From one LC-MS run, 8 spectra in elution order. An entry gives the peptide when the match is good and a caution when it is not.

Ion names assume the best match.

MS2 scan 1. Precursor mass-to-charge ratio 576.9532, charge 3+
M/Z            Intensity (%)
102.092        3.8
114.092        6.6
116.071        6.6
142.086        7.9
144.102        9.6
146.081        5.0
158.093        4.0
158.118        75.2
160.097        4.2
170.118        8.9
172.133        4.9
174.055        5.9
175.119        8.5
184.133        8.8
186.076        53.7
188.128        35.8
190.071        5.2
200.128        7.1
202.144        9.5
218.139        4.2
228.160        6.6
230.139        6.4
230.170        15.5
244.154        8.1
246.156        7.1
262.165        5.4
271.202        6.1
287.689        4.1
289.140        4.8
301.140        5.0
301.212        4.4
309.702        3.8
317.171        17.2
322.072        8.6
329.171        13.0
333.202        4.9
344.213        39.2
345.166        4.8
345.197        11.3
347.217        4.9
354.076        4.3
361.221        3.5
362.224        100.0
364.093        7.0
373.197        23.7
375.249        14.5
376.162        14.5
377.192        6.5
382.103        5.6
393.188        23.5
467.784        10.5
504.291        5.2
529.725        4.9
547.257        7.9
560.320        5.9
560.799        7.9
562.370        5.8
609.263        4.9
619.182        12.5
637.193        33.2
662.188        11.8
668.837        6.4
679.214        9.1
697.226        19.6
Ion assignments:
- y1+, 175.119
- y2+, 393.188
- y4+, 609.263
- b1+, 345.197
- b3+, 547.257
- b6++, 560.799
- b8++, 668.837
- y1-NH3+, 158.093
- y2-NH3+, 376.162
- tag ion, 230.170
Proposed peptide: (tmt)-DSDK(tmt)TDTDW(diox)R [40%]

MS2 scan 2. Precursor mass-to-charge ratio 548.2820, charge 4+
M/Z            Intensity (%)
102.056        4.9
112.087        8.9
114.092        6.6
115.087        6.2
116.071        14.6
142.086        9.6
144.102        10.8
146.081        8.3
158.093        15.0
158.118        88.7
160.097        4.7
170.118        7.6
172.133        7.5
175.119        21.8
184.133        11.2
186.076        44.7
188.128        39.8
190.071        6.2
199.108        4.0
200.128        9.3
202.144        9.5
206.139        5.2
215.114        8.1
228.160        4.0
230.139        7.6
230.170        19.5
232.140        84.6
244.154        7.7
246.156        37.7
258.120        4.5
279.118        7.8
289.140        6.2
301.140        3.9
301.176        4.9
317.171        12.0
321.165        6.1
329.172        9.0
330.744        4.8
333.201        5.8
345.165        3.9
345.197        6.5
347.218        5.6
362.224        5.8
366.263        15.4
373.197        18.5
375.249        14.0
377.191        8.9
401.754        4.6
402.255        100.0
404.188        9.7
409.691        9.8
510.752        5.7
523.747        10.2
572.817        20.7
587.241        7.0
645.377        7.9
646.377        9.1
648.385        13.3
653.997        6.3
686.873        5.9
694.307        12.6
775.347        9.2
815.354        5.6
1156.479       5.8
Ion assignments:
- y1+, 175.119
- y2+, 232.140
- y4+, 404.188
- y7++, 409.691
- y9++, 523.747
- y12++, 694.307
- b3++, 402.255
- b6++, 572.817
- b8++, 686.873
- y1-NH3+, 158.093
- y2-NH3+, 215.114
- imm E, 102.056
- imm R-NH3, 112.087
- tag ion, 230.170
Proposed peptide: (tmt)-TK(tmt)DPEDLDREEGN(deam)GR [85%]
Elemental formula: C84[13C]8H150N24[15N]2O35
Precursor error: +1.0 ppm
Explained intensity: 37%
Source protein: Nexilin (Nexn, Q7TPW1)
Position in protein: 121-135
Protein's organism: Mus musculus
Order not fixed by the main ion series: T1-D3, P4-D6, L7-D8, R9-E11, G12-N13

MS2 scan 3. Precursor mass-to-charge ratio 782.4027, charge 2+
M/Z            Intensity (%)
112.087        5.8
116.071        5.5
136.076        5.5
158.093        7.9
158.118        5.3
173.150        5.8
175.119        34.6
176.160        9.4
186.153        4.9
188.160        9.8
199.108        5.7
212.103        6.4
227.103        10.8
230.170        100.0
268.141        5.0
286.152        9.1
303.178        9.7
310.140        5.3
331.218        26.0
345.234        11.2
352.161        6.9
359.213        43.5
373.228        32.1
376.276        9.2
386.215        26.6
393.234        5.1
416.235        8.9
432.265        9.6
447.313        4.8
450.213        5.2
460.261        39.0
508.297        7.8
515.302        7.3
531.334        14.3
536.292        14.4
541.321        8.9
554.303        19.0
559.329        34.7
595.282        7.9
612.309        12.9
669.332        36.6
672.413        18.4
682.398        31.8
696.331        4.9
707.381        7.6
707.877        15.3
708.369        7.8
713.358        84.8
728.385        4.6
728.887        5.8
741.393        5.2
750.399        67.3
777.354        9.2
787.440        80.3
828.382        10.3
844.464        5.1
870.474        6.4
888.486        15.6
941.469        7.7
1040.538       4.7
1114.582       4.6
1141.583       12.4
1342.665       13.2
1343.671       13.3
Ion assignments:
- y1+, 175.119
- y2+, 303.178
- y3+, 450.213
- y6+, 777.354
- b1+, 359.213
- b2+, 460.261
- b3+, 559.329
- b4+, 672.413
- b5+, 787.440
- b6+, 888.486
- b8+, 1114.582
- y1-NH3+, 158.093
- y2-NH3+, 286.152
- y3-CH4SO+, 386.215
- y5-CH4SO+, 612.309
- y6-CH4SO+, 713.358
- y7-CH4SO+, 828.382
- y8-CH4SO+, 941.469
- y9-CH4SO+, 1040.538
- y10-CH4SO+, 1141.583
- b3-H2O+, 541.321
- b6-H2O+, 870.474
- a1+, 331.218
- a2+, 432.265
- a3+, 531.334
- p-CH4SO++, 750.399
- imm R-NH3, 112.087
- tag ion, 230.170
Proposed peptide: (tmt)-ETVLDTPEM(ox)QR [90%]
Elemental formula: C62[13C]4H111N16[15N]O24S
Precursor error: +6.1 ppm
Explained intensity: 66%
Order not fixed by the main ion series: P7-E8

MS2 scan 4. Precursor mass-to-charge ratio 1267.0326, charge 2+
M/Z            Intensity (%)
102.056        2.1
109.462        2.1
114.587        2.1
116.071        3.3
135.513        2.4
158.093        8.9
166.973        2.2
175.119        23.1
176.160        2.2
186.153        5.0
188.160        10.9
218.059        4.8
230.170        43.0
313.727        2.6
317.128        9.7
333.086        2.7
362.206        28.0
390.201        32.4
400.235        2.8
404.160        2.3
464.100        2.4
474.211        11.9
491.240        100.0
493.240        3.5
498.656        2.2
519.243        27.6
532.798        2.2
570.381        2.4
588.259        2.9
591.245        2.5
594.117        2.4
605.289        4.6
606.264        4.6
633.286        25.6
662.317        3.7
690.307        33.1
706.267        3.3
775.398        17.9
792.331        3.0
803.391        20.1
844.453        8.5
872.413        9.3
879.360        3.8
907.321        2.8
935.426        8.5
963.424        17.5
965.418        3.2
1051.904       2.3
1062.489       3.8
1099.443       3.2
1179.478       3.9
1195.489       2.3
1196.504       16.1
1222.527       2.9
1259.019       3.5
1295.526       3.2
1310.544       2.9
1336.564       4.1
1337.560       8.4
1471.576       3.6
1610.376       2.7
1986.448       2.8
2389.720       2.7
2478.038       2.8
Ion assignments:
- y1+, 175.119
- y4+, 491.240
- y5+, 606.264
- y7+, 792.331
- y8+, 879.360
- y10+, 1099.443
- y11+, 1196.504
- y12+, 1310.544
- b1+, 390.201
- b2+, 519.243
- b3+, 633.286
- b4+, 690.307
- b5+, 803.391
- b6+, 963.424
- b7+, 1062.489
- b8+, 1222.527
- b9+, 1336.564
- y1-NH3+, 158.093
- y4-NH3+, 474.211
- y5-H2O+, 588.259
- y11-NH3+, 1179.478
- a1+, 362.206
- a3+, 605.289
- a4+, 662.317
- a5+, 775.398
- a6+, 935.426
- int(C(cam)G), 218.059
- int(C(cam)GV), 317.128
- int(DC(cam)G), 333.086
- int(PGYSGE), 591.245
- imm E, 102.056
- tag ion, 230.170
- b9+ isotope, 1337.560
Proposed peptide: (tmt)-C(cam)ENGLC(cam)VC(cam)NPGYSGEDC(cam)GVR at M+1 [98%]
Elemental formula: C97[13C]4H159N30[15N]O37S4
Explained intensity: 82%
Order not fixed by the main ion series: G11-Y12, G14-E15, C17-V19

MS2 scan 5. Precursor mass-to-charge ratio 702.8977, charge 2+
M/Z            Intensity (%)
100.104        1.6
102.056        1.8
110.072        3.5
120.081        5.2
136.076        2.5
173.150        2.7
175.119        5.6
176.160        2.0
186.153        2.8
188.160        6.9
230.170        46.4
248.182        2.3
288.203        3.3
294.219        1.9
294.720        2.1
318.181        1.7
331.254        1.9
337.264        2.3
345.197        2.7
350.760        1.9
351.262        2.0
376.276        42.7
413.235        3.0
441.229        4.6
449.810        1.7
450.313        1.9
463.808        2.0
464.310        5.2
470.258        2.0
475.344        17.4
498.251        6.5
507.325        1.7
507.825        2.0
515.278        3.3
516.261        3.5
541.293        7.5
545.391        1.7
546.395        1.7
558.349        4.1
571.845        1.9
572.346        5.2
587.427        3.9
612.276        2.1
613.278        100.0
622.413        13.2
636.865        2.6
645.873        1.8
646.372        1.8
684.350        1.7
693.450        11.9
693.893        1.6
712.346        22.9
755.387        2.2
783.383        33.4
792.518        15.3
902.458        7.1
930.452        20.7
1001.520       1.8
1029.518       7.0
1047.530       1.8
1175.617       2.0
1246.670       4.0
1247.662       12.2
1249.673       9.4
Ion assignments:
- y1+, 376.276
- y2+, 475.344
- y3+, 622.413
- y4+, 693.450
- y5+, 792.518
- b3+, 441.229
- b4+, 498.251
- b5+, 613.278
- b6+, 712.346
- b7+, 783.383
- b8+, 930.452
- b9+, 1029.518
- a3+, 413.235
- a4+, 470.258
- a6+, 684.350
- a7+, 755.387
- a8+, 902.458
- a9+, 1001.520
- p-H2O++, 693.893
- int(VAF), 318.181
- imm F, 120.081
- tag ion, 230.170
Proposed peptide: (tmt)-D(-h2o)GGGDVAFVK(tmt) [35%]; alternatively (tmt)-DGGGD(-h2o)VAFVK(tmt) [25%]

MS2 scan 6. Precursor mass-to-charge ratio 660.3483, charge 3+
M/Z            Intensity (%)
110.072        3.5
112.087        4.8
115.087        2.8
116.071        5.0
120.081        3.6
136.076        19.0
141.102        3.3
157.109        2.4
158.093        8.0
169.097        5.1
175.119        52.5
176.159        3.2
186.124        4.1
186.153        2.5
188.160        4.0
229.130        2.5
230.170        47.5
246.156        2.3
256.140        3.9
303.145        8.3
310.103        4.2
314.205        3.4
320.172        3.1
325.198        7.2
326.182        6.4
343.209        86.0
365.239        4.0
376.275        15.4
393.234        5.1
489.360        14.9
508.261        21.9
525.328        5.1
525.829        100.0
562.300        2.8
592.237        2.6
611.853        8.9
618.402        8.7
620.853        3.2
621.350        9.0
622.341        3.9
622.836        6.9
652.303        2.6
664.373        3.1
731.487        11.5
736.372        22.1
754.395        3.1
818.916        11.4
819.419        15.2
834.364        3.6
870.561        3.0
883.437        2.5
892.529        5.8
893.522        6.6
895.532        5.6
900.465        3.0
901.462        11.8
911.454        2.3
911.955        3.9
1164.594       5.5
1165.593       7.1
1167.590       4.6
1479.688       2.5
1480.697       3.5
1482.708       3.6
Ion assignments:
- y1+, 175.119
- y2+, 246.156
- y3+, 343.209
- y6+, 652.303
- y9++, 622.341
- b1+, 393.234
- b2+, 508.261
- b3+, 621.350
- b4+, 736.372
- b5+, 883.437
- b6++, 620.853
- b7++, 664.373
- b10++, 818.916
- y1-H2O+, 157.109
- y1-NH3+, 158.093
- y2-NH3+, 229.130
- y3-H2O+, 325.198
- y3-NH3+, 326.182
- b6-H2O++, 611.853
- a1+, 365.239
- int(PA-CO), 141.102
- int(PA), 169.097
- int(PD(-h2o)D), 310.103
- imm R-NH3, 112.087
- imm F, 120.081
- imm Y, 136.076
- tag ion, 230.170
- b10++ isotope, 819.419
Proposed peptide: (tmt)-YDLDFK(tmt)SPD(-h2o)DPAR [45%]; alternatively (tmt)-YDLDFK(tmt)SPDD(-h2o)PAR [45%]
Source protein: Beta-enolase (Eno3, P21550)
Position in protein: 257-269
Protein's organism: Mus musculus

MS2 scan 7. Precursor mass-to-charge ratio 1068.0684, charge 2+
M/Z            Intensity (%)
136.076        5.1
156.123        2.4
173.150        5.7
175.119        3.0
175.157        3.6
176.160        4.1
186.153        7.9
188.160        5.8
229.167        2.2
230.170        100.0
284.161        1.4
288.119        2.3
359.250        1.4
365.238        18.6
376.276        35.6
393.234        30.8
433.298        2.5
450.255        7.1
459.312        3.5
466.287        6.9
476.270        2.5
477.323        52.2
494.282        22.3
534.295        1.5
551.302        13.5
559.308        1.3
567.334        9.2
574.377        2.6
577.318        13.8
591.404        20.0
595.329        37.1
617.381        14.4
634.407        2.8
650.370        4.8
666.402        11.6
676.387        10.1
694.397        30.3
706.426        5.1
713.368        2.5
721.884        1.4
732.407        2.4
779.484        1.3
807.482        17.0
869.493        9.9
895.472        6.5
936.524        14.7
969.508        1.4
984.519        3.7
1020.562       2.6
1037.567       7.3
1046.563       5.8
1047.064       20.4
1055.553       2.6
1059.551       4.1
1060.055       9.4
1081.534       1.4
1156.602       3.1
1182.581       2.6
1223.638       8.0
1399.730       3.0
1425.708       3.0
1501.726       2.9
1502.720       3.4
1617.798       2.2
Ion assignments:
- y1+, 376.276
- y2+, 477.323
- b1+, 393.234
- b2+, 494.282
- b3+, 595.329
- b4+, 694.397
- b5+, 807.482
- b6+, 936.524
- b7+, 1037.567
- b9+, 1223.638
- b11+, 1501.726
- y1-NH3+, 359.250
- y2-H2O+, 459.312
- b2-H2O+, 476.270
- b3-H2O+, 577.318
- b4-H2O+, 676.387
- a1+, 365.238
- a2+, 466.287
- a3+, 567.334
- a4+, 666.402
- a5+, 779.484
- int(TAD), 288.119
- imm Y, 136.076
- tag ion, 230.170
- b11+ isotope, 1502.720
Proposed peptide: (tmt)-YTTVLETADYDRTK(tmt) at M+1 [90%]
Elemental formula: C89[13C]8H154N20[15N]2O31
Explained intensity: 69%
Source protein: Nebulin (Neb, A0A571BF58)
Position in protein: 5404-5417
Protein's organism: Mus musculus
Order not fixed by the main ion series: A8-D9, Y10-D11

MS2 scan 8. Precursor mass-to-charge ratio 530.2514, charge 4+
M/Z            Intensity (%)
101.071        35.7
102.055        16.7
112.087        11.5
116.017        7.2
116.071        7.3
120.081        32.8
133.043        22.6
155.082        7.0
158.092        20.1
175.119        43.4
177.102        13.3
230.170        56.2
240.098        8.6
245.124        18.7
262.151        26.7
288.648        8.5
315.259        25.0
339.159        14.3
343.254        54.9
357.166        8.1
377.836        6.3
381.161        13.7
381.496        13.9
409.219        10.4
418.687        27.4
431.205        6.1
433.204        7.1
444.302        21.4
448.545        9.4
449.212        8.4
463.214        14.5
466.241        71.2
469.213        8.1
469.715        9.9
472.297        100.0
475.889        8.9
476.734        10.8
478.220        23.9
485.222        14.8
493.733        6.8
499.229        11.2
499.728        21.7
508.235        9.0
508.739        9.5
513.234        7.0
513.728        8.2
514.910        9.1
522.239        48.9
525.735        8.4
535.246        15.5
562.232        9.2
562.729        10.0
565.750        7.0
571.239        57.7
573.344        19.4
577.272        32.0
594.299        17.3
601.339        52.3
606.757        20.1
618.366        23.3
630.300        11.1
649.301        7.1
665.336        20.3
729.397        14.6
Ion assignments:
- y1+, 175.119
- y2+, 262.151
- y3+, 409.219
- y4+, 466.241
- y5+, 594.299
- y6+, 665.336
- y10++, 565.750
- b1+, 343.254
- b2+, 472.297
- b3+, 601.339
- b4+, 729.397
- y1-NH3+, 158.092
- y2-NH3+, 245.124
- y4-NH3+, 449.212
- y5-NH3+, 577.272
- y5-H2O++, 288.648
- a1+, 315.259
- a2+, 444.302
- a3+, 573.344
- imm Q, 101.071
- imm E, 102.055
- imm R-NH3, 112.087
- imm F, 120.081
- imm C(cam), 133.043
- tag ion, 230.170
Proposed peptide: (tmt)-LEEQC(cam)VDALQAQGFSR with a potassium ion in place of a proton (+37.956 Da) (unlocalised) [90%]
Source protein: 5-oxoprolinase (Oplah, Q8K010)
Position in protein: 554-569
Protein's organism: Mus musculus

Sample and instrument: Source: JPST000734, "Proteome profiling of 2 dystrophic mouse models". Source species: Mus musculus. Conditions of this sample: strain: C57BL/6 background; material: tibialis anterior muscle; health: mixed: healthy and Duchenne muscular dystrophy models; time: 80 weeks of age; multiplexed genotypes: wild type, mdx, mdx52 (3 mice each); fraction: IEF fraction 21. The protease here was trypsin. Acquisition: HCD on Q Exactive.